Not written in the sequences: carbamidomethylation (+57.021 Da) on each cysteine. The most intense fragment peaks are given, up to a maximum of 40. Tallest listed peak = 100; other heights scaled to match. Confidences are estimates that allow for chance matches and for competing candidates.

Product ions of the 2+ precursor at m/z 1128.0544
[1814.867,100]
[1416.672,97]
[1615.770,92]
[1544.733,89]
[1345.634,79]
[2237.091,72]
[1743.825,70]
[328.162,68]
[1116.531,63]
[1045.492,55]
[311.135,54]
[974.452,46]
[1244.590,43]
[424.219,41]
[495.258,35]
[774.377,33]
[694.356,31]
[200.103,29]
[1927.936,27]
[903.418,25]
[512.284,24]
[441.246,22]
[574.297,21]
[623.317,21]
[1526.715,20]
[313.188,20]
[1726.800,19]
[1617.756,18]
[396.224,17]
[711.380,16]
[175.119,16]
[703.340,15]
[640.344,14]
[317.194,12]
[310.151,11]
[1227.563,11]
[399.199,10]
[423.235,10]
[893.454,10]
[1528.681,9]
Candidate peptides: {"QAQIAQAQATQAAAEAEQEAAR": "99%"}
Calculated mass: 2254.0938 Da; Mass error: +0.2 ppm; Share of listed intensity explained: 92%; Bonds covered: 18 of 21; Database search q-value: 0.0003; Protein: SPFH domain / Band 7 family protein (SRIMR7_17905, A0ABY3Z2F7); Protein positions: 179-200; Protein's organism: Streptomyces rimosus; Precursor neutral mass: 2254.094 Da; Order taken from the database: Q1-A2, Q18-E19
Peak annotations: 175.119 [y1], 200.103 [b2], 310.151 [b3-H2O], 311.135 [b3-NH3], 313.188 [int AQI], 317.194 [y3], 328.162 [b3], 399.199 [int AQAQ], 423.235 [b4-H2O], 424.219 [b4-NH3], 441.246 [b4], 495.258 [b5-NH3], 512.284 [b5], 574.297 [y5], 623.317 [b6-NH3], 640.344 [b6], 694.356 [b7-NH3], 703.340 [y6], 711.380 [b7], 774.377 [y7], 893.454 [b9-NH3], 903.418 [y8], 974.452 [y9], 1045.492 [y10], 1116.531 [y11], 1227.563 [y12-NH3], 1244.590 [y12], 1345.634 [y13], 1416.672 [y14], 1526.715 [y15-H2O], 1544.733 [y15], 1615.770 [y16], 1726.800 [y17-NH3], 1743.825 [y17], 1814.867 [y18], 1927.936 [y19]

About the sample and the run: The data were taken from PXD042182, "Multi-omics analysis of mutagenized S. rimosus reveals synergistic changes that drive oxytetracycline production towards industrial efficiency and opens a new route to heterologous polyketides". The biological material was derived from Streptomyces rimosus subsp. rimosus. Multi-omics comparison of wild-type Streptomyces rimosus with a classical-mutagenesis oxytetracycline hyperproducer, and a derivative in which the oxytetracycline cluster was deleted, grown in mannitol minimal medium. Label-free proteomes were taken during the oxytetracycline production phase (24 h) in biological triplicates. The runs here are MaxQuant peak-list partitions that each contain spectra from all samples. Sample conditions: material: cells. Proteolysis was carried out with trypsin. The instrument was Q Exactive HF. Where isotope peaks gave a fragment's charge, it was converted to its singly charged m/z.